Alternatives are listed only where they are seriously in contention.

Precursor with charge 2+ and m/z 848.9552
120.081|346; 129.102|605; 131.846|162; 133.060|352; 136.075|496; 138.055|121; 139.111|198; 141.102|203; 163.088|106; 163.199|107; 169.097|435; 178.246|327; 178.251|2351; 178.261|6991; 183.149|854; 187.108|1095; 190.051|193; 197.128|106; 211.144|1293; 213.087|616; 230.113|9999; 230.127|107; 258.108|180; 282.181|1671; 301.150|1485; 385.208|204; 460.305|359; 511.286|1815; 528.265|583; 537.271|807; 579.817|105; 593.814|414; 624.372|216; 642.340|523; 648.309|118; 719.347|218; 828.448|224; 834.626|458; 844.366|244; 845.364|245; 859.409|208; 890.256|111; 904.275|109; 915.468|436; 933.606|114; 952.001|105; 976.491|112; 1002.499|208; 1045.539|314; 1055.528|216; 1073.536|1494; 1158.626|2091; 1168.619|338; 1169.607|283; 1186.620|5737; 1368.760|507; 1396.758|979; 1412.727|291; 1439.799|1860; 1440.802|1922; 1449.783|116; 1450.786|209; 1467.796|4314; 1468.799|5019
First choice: EQFSRAPVSALPLAPN
Chance of being right: 99%
Modified residues: none | Formula: C76H121N21O23 | Mass error: +0.8 ppm | Explained intensity: 76% | Bonds covered: 11 of 15 | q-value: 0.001 | Protein match: Syntaxin-5 (STX5, Q13190) | Precursor neutral mass: 1695.896 Da
Peak labels: imm. F 120.081, y1 133.060, internal AP-CO 141.102, internal AP 169.097, internal LP-CO 183.149, internal VS 187.108, internal PV 197.128, internal LP 211.144, y2-NH3 213.087, y2 230.113, b2 258.108, internal ALP 282.181, y3 301.150, y5 511.286, b10-H2O^2 528.265, b10^2 537.271, b11^2 593.814, y6 624.372, b12^2 642.340, b5 648.309, b6 719.347, b8 915.468, b9 1002.499, a10 1045.539, b10-H2O 1055.528, b10 1073.536, a11 1158.626, b11-H2O 1168.619, b11 1186.620, a13 1368.760, b13 1396.758, y14 1439.799, y14 iso1 1440.802, b14-H2O 1449.783, b14 1467.796, b14 iso1 1468.799

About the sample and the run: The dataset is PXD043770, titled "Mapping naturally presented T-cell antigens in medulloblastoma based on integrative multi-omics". Organism(s): Homo sapiens. The sample: material: brain tumor tissue; clinical group: medulloblastoma; extract: HLA class II immunoprecipitation (Tü39 and L243). Proteolytic digestion was not part of the sample preparation. Which instrument and fragmentation? Orbitrap Fusion Lumos and HCD.